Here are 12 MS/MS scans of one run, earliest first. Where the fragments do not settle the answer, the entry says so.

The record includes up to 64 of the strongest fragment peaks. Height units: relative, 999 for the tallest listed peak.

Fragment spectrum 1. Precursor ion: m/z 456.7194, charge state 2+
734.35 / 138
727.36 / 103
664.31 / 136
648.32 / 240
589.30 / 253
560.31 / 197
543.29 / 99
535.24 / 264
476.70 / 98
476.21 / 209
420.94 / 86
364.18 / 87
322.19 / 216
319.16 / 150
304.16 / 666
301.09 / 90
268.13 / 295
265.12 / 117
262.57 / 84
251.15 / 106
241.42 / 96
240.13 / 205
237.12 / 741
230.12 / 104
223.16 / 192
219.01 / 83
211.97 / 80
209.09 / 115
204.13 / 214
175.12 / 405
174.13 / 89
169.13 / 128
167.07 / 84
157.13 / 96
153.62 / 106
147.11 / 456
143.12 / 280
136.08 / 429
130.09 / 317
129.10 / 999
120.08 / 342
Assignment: TYISEDGK - 85%; alternatively something unlisted - 15%
Annotated peaks:
  147.11 y1 +K
  204.13 y2 +G
  319.16 y3 +D
  535.24 y5 +SE
  648.32 y6 +I
  265.12 b2 +TY
  129.10 y1-H2O
  130.09 y1-NH3
  237.12 a2
  136.08 imm(Y)

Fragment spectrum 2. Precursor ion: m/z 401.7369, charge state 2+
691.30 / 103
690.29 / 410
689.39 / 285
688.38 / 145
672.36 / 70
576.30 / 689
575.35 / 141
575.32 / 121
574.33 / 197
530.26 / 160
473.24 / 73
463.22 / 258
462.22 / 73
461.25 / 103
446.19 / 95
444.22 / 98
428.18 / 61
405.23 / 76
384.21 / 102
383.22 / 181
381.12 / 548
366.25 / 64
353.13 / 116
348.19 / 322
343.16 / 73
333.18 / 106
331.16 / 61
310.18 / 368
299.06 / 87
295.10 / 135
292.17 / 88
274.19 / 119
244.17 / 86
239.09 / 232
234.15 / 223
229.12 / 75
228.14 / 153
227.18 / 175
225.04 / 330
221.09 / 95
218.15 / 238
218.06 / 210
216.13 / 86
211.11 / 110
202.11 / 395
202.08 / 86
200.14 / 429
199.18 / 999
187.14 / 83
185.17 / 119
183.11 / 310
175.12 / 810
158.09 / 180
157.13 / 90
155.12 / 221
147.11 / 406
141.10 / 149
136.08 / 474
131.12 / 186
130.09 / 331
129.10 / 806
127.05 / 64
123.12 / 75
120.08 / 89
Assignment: LIIDNSK - 95%
Annotated peaks:
  147.11 y1 +K
  234.15 y2 +S
  348.19 y3 +N
  463.22 y4 +D
  576.30 y5 +I
  689.39 y6 +I
  227.18 b2 +LI
  129.10 y1-H2O
  130.09 y1-NH3
  216.13 y2-H2O
  331.16 y3-NH3
  446.19 y4-NH3
  672.36 y6-NH3
  199.18 a2
  343.16 int. IDN

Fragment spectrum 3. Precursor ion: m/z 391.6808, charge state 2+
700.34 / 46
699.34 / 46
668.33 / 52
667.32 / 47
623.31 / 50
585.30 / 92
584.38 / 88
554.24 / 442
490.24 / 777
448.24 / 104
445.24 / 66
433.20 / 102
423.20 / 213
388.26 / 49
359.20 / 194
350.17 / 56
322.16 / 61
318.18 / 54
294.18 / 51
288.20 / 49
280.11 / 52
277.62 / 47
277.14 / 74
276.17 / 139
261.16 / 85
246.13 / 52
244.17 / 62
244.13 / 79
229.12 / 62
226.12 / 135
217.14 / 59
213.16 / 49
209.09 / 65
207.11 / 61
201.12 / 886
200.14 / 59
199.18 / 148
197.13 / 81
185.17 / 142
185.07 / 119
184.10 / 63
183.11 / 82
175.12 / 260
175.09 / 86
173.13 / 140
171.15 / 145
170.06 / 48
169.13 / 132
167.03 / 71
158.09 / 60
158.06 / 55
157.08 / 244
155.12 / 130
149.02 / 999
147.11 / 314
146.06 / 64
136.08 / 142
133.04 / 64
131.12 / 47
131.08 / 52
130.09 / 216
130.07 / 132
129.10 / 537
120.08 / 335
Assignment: unknown

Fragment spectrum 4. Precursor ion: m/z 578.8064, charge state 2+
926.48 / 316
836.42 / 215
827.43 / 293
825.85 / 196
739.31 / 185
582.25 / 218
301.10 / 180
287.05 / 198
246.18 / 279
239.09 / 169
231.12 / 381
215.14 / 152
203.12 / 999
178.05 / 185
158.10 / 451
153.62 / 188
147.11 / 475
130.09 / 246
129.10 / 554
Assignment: not identified

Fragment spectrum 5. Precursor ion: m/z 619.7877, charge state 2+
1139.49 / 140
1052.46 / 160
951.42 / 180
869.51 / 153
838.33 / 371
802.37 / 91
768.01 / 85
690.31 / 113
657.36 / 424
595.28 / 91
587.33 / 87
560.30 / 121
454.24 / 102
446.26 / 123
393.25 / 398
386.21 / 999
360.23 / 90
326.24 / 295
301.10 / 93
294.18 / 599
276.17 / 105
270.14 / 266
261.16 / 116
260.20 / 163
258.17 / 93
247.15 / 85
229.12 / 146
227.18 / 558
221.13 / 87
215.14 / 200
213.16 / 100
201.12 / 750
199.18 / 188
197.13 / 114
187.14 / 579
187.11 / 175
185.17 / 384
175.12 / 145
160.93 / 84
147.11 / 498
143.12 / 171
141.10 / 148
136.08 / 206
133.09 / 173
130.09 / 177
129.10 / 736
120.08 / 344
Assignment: unknown

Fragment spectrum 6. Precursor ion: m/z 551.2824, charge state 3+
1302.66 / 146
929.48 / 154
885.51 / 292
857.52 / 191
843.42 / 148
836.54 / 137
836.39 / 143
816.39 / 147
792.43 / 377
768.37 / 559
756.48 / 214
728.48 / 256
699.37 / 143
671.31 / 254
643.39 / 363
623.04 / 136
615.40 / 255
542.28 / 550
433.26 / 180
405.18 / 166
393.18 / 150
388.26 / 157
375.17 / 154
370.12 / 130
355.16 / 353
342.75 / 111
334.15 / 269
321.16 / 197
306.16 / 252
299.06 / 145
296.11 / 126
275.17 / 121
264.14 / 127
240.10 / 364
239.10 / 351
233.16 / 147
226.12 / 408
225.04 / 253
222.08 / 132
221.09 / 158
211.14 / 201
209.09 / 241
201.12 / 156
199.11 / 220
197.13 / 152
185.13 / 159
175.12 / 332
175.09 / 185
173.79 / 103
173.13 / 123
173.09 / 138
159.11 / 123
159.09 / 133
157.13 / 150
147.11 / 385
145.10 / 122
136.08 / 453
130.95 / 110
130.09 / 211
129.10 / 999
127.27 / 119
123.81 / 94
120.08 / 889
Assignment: no reliable match

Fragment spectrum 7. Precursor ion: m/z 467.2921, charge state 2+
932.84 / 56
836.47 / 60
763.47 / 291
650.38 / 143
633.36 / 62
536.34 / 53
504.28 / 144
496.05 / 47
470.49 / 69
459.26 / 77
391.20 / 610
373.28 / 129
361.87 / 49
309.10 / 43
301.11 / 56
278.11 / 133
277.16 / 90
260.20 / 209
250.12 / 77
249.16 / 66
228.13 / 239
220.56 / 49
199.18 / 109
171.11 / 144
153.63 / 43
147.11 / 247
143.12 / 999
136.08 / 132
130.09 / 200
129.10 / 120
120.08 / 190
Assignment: GLLNYLIK - 95%
Annotated peaks:
  147.11 y1 +K
  260.20 y2 +I
  373.28 y3 +L
  536.34 y4 +Y
  650.38 y5 +N
  763.47 y6 +L
  171.11 b2 +GL
  129.10 y1-H2O
  130.09 y1-NH3
  633.36 y5-NH3
  143.12 a2
  228.13 int. LN
  249.16 int. YL-CO
  250.12 int. NY-CO
  277.16 int. YL
  278.11 int. NY
  391.20 int. LNY
  504.28 int. LLNY
  136.08 imm(Y)

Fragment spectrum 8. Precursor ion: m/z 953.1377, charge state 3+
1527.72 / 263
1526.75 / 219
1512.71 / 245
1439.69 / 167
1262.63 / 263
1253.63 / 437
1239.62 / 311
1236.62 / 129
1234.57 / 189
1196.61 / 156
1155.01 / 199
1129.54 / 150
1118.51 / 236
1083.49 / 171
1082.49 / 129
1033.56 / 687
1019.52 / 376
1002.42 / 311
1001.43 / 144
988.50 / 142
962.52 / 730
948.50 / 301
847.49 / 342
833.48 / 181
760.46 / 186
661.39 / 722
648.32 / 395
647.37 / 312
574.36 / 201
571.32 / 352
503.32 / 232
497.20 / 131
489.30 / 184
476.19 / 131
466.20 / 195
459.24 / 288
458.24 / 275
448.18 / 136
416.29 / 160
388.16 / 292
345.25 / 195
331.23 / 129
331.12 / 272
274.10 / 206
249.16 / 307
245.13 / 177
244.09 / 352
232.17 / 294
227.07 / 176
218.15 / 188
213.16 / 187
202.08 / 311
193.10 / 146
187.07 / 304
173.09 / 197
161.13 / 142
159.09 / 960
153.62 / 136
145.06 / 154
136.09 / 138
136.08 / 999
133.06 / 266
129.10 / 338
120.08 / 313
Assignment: no confident match

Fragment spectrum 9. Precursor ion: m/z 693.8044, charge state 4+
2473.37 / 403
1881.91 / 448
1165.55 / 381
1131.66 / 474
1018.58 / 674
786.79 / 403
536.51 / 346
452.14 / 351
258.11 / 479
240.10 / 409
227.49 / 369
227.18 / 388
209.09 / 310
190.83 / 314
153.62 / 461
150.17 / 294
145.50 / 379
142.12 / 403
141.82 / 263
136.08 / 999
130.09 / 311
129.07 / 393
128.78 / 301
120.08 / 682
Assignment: unassigned

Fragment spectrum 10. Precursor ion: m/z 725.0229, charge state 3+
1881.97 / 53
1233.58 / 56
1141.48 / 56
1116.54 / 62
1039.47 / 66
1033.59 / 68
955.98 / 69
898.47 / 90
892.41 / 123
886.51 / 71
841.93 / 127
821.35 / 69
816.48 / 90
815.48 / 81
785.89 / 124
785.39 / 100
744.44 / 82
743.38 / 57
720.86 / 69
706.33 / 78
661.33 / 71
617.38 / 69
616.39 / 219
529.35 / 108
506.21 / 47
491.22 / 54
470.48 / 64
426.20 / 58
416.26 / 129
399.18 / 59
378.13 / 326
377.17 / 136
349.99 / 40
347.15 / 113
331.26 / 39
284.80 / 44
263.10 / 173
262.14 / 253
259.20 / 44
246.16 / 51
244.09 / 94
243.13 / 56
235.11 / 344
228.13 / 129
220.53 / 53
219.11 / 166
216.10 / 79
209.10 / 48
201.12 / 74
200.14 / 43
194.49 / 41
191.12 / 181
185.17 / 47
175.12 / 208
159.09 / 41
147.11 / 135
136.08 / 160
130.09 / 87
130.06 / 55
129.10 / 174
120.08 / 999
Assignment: no confident match

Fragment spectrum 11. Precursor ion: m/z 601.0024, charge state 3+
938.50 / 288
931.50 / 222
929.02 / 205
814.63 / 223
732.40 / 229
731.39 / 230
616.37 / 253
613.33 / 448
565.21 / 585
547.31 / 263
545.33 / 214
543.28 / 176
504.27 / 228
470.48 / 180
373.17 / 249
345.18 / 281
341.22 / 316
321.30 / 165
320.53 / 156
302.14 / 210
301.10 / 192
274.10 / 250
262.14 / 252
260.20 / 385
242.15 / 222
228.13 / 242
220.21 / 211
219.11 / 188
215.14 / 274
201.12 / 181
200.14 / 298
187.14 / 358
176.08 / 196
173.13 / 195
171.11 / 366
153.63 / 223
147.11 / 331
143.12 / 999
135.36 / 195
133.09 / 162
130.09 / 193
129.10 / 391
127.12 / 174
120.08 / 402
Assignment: GIASDVIITLSDAGIDIK - 99%
Annotated peaks:
  147.11 y1 +K
  260.20 y2 +I
  545.33 y5 +GID
  616.37 y6 +A
  731.39 y7 +D
  931.50 y9 +LS
  171.11 b2 +GI
  242.15 b3 +A
  543.28 b6 +SDV
  129.10 y1-H2O
  130.09 y1-NH3
  143.12 a2
  274.10 int. ASD
  302.14 int. SDV
  373.17 int. ASDV

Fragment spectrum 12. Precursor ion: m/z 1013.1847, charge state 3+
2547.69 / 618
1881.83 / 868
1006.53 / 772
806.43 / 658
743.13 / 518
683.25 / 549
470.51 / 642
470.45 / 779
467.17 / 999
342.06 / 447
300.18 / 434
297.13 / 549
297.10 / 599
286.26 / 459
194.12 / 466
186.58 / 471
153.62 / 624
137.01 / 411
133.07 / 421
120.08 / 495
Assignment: unknown

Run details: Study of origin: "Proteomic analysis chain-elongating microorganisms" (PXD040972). Experimental condition: organism: Clostridium kluyveri-dominated enrichment culture; material: cell pellet; medium: mineral medium. Protein digestion was performed with trypsin. Measured on Q Exactive (HCD).